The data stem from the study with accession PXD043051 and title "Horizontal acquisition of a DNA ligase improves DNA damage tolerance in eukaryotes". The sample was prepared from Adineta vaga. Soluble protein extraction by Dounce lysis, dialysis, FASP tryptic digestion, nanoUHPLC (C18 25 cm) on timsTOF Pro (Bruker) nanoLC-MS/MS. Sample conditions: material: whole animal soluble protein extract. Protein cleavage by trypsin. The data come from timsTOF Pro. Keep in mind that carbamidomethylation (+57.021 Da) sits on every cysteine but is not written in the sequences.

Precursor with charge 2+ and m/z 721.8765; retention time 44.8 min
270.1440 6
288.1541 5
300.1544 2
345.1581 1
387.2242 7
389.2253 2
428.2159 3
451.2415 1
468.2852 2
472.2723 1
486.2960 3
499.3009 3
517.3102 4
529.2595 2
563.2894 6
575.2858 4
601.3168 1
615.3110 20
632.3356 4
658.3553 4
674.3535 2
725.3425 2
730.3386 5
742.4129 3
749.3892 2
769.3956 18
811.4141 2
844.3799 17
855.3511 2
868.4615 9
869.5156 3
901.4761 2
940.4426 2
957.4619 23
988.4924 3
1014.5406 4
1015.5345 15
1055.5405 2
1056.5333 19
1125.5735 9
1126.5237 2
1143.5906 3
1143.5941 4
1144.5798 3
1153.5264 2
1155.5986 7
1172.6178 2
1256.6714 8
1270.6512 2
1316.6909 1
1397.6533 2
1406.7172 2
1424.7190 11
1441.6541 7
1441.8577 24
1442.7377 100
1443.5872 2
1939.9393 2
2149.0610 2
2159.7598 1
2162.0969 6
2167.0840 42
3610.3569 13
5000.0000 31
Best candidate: DAIQFVHDQTIR
Match confidence: 99%
Alternatives: none found
Modified residues: none
Formula: C63H99N19O20
Monoisotopic mass: 1441.7314 Da
Precursor mass error: +4.9 ppm
Backbone bonds with an ion: 7 of 11
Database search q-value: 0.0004
Order not shown by the fragments: D1-A2, Q9-R12
Explained peaks:
parent	1442.7377
y5-NH3	615.3110
y6	769.3956
y8	1015.5345
y7	868.4615
y9-H2O	1125.5735
y10	1256.6714
y9-H2O²⁺	563.2894
y5	632.3356
y4	517.3102
b5	575.2858
y9	1143.5906
b4	428.2159
y4-H2O	499.3009
b3	300.1544
b7	811.4141
b6	674.3535